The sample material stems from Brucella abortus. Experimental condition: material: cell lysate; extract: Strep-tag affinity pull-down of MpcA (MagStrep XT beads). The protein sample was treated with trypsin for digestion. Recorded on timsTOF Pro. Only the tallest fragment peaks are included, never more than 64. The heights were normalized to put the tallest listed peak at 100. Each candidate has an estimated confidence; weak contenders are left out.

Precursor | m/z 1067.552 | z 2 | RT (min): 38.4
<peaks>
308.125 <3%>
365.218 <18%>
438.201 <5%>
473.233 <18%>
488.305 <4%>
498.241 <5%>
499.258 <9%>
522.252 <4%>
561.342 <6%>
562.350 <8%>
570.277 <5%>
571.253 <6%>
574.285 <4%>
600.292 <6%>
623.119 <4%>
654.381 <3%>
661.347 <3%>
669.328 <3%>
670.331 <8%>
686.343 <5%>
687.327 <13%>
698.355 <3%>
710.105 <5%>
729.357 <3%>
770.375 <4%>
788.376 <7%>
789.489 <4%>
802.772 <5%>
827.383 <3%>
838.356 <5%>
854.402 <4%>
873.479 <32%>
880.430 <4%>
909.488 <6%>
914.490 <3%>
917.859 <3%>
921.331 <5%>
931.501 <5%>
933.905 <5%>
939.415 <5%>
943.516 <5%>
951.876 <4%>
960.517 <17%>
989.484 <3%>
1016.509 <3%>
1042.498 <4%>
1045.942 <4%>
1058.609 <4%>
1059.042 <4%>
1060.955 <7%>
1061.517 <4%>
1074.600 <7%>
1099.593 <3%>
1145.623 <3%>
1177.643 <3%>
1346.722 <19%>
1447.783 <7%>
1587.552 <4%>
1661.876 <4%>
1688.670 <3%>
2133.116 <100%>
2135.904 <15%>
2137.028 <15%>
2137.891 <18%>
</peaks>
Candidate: SGTNIN(deam)VTTTALSPSQPVAFK
Estimated confidence: 85%
Competing matches: another sequence or form (prob. 15%)
Formula: C93H152N24O33
Calculated monoisotopic mass: 2133.0954 Da
Intensity explained: 30%
Bonds covered: 8 of 20
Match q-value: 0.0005
Organism: Brucella abortus
Ions assigned:
<peaks>
308.125 <3%> [?]
365.218 <18%> [y3]
438.201 <5%> [?]
473.233 <18%> [b5]
488.305 <4%> [?]
498.241 <5%> [?]
499.258 <9%> [?]
522.252 <4%> [?]
561.342 <6%> [y5]
562.350 <8%> [?]
570.277 <5%> [?]
571.253 <6%> [?]
574.285 <4%> [?]
600.292 <6%> [?]
623.119 <4%> [?]
654.381 <3%> [?]
661.347 <3%> [?]
669.328 <3%> [b7-H2O]
670.331 <8%> [?]
686.343 <5%> [?]
687.327 <13%> [b7]
698.355 <3%> [?]
710.105 <5%> [?]
729.357 <3%> [?]
770.375 <4%> [b8-H2O]
788.376 <7%> [b8]
789.489 <4%> [?]
802.772 <5%> [?]
827.383 <3%> [?]
838.356 <5%> [?]
854.402 <4%> [?]
873.479 <32%> [y8]
880.430 <4%> [?]
909.488 <6%> [?]
914.490 <3%> [?]
917.859 <3%> [?]
921.331 <5%> [?]
931.501 <5%> [?]
933.905 <5%> [?]
939.415 <5%> [?]
943.516 <5%> [?]
951.876 <4%> [?]
960.517 <17%> [y9]
989.484 <3%> [?]
1016.509 <3%> [?]
1042.498 <4%> [?]
1045.942 <4%> [?]
1058.609 <4%> [?]
1059.042 <4%> [p-NH3^2]
1060.955 <7%> [?]
1061.517 <4%> [b11]
1074.600 <7%> [?]
1099.593 <3%> [?]
1145.623 <3%> [?]
1177.643 <3%> [?]
1346.722 <19%> [y13]
1447.783 <7%> [y14]
1587.552 <4%> [?]
1661.876 <4%> [y16]
1688.670 <3%> [?]
2133.116 <100%> [?]
2135.904 <15%> [?]
2137.028 <15%> [?]
2137.891 <18%> [?]
</peaks>